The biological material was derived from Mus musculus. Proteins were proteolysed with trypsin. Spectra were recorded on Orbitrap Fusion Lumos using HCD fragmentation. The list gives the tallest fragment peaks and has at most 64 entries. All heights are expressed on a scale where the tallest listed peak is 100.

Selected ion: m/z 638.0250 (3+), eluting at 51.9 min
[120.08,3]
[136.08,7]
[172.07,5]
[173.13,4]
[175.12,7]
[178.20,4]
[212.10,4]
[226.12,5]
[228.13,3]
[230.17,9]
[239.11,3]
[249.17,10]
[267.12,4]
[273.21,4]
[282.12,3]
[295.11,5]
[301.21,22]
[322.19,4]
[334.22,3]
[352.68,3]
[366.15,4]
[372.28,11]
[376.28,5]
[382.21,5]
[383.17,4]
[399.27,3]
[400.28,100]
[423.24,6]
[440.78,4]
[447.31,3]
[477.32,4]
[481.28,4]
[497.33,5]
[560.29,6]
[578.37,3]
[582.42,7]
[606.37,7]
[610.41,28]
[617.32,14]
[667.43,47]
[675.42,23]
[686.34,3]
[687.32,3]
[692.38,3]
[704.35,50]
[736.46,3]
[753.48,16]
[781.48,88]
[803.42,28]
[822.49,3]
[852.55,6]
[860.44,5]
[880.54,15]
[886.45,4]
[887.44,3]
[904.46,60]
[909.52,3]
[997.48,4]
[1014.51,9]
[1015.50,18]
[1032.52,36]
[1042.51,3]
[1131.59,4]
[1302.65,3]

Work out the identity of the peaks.
mz,ion
175.12,y1 +R
322.19,y2 +F
423.24,y3 +T
560.29,y4 +H
617.32,y5 +G
704.35,y6 +S
352.68,y6^2
803.42,y7 +V
904.46,y8 +T
1032.52,y9 +Q
1131.59,y10 +V
1302.65,y12 +GN
301.21,b1 +[TMT6plex]-A
400.28,b2 +V
497.33,b3 +P
610.41,b4 +L
667.43,b5 +G
781.48,b6 +N
880.54,b7 +V
686.34,y6-H2O
687.32,y6-NH3
886.45,y8-H2O
887.44,y8-NH3
1014.51,y9-H2O
1015.50,y9-NH3
273.21,a1
372.28,a2
582.42,a4
753.48,a6
852.55,a7
172.07,int. GN
228.13,int. VQ
239.11,int. HT
282.12,int. SGH
382.21,int. PLGN
383.17,int. SGHT
481.28,int. PLGNV
120.08,Imm-F
230.17,cleaved tag

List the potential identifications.
  [TMT6plex]-AVPLGNVQTVSGHTFR: confident

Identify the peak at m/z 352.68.
That peak, m/z 352.68, is y6^2: the last 6 residues (SGHTFR), charge 2+.